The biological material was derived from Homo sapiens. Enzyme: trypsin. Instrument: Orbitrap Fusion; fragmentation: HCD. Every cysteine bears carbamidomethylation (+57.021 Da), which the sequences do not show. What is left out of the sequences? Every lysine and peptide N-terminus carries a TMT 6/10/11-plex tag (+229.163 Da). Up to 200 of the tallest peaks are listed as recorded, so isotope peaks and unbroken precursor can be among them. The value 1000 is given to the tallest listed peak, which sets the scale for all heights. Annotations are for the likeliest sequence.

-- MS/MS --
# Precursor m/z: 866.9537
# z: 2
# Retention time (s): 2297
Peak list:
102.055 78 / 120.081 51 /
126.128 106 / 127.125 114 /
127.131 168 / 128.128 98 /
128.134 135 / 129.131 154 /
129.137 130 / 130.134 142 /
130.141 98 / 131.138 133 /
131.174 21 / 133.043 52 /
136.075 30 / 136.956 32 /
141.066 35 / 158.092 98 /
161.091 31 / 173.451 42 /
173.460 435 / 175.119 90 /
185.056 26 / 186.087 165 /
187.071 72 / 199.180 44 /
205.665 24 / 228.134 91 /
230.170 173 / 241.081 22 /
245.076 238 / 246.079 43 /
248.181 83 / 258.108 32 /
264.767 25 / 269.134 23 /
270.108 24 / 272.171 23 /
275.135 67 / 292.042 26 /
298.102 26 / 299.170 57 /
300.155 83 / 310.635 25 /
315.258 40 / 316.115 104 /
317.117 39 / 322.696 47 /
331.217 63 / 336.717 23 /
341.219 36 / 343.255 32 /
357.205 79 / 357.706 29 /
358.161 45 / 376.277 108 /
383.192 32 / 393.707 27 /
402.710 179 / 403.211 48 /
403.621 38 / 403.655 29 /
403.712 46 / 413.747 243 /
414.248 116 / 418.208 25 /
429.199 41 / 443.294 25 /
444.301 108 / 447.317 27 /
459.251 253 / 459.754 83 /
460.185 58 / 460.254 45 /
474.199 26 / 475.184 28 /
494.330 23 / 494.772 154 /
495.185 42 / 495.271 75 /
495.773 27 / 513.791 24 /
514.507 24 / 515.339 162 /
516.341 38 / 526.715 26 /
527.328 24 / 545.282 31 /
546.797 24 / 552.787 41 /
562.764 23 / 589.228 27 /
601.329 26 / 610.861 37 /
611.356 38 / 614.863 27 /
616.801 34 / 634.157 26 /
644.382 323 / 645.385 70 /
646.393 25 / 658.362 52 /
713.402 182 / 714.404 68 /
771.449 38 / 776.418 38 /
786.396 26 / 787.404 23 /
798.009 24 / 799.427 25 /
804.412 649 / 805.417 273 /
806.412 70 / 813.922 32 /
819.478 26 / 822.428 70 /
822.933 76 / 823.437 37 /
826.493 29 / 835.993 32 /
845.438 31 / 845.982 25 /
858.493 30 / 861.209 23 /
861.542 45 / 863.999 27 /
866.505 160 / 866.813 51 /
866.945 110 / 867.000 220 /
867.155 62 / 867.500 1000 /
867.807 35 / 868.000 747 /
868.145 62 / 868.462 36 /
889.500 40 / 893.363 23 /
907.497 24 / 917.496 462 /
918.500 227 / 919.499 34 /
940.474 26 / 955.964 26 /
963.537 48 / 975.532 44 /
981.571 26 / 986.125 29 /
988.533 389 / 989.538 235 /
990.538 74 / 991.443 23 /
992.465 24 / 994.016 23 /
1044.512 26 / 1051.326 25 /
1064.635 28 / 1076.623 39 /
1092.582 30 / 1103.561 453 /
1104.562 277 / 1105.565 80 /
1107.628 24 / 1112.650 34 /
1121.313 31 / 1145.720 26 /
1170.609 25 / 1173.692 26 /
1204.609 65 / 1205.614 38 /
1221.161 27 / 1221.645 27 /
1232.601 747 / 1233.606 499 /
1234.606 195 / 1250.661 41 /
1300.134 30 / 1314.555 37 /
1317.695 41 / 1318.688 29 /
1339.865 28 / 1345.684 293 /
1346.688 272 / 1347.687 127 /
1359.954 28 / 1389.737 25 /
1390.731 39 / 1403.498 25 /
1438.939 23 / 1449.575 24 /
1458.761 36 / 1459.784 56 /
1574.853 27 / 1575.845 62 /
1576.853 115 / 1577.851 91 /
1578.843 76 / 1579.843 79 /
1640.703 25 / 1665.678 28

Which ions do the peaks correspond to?
  161.091 y2 +AA
  275.135 y3 +N
  331.217 b1 +T
  444.301 b2 +I
  515.339 b3 +A
  644.382 b4 +E
  804.412 b5 +C
  917.496 b6 +L
  988.533 b7 +A
  1103.561 b8 +D
  1232.601 b9 +E
  1345.684 b10 +L
  1458.761 b11 +I
  258.108 y3-NH3
  786.396 b5-H2O
  776.418 a5
  889.500 a6
  1204.609 a9
  1317.695 a10
  158.092 int(NA-CO)
  186.087 int(NA)
  187.071 int(AD)
  228.134 int(IN)
  245.076 int(DE)
  298.102 int(ADE-H2O)
  299.170 int(INA)
  300.155 int(LAD)
  316.115 int(ADE)
  341.219 int(LIN)
  358.161 int(DEL)
  429.199 int(LADE)
  460.185 int(CLAD)
  474.199 int(IAEC)
  102.055 imm. E
  133.043 imm. C(cam)
  230.170 tag ion
  126.128 tag reporter
  127.125 tag reporter
  127.131 tag reporter
  128.128 tag reporter
  128.134 tag reporter
  129.131 tag reporter
  129.137 tag reporter
  130.134 tag reporter
  130.141 tag reporter
  131.138 tag reporter
  246.079 int(DE) iso1
  317.117 int(ADE) iso1
  516.341 b3 iso1
  645.385 b4 iso1
  646.393 b4 iso2
  787.404 b5-H2O iso1
  805.417 b5 iso1
  918.500 b6 iso1
  919.499 b6 iso2
  989.538 b7 iso1
  990.538 b7 iso2
  1104.562 b8 iso1
  1105.565 b8 iso2
  1205.614 a9 iso1
  1233.606 b9 iso1
  1234.606 b9 iso2
  1318.688 a10 iso1
  1346.688 b10 iso1
  1347.687 b10 iso2

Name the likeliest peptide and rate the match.
TIAECLADELINAA - 99%

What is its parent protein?
Small ribosomal subunit protein uS7 (RPS5, P46782), residues 168 to 181.